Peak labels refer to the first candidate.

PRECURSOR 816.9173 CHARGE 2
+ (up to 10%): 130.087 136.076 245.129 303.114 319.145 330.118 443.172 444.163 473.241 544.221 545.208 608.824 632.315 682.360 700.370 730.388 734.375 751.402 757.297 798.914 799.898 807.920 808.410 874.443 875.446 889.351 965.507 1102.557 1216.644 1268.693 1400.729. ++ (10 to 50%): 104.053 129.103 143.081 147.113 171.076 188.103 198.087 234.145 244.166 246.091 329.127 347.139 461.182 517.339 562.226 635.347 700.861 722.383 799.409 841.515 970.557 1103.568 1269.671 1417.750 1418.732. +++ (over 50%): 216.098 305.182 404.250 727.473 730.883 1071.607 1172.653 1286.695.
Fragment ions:
* 147.113 = y_1 +K
* 234.145 = y_2 +S
* 305.182 = y_3 +A
* 404.250 = y_4 +V
* 517.339 = y_5 +L
* 727.473 = y_7 +PL
* 841.515 = y_8 +N
* 970.557 = y_9 +E
* 1071.607 = y_10 +T
* 1172.653 = y_11 +T
* 1286.695 = y_12 +N
* 216.098 = b_2 +NT
* 347.139 = b_3 +M
* 461.182 = b_4 +N
* 562.226 = b_5 +T
* 129.103 = y_1-H2O
* 130.087 = y_1-NH3
* 1268.693 = y_12-H2O
* 1269.671 = y_12-NH3
* 700.370 = y_13-H2O++
* 700.861 = y_13-NH3++
* 198.087 = b_2-H2O
* 329.127 = b_3-H2O
* 443.172 = b_4-H2O
* 544.221 = b_5-H2O
* 545.208 = b_5-NH3
* 188.103 = a_2
* 319.145 = a_3
* 807.920 = precursor-H2O++
* 808.410 = precursor-NH3++
* 246.091 = internal MN
* 104.053 = M immonium
Candidate: NTMNTTENPLLVASK, 99%
Error: +0.7 ppm | Explained intensity: 72% | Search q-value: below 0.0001 | Species: Cellulophaga lytica | Measured neutral mass: 1631.820 Da

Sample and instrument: The study's record names Cellulophaga lytica and Pseudosulfitobacter pseudonitzschiae. Experimental condition: material: cells from agar colonies; medium: RMAR agar (1.2% agar). Protease used: trypsin. Run on Orbitrap Exploris 480, fragmented with HCD.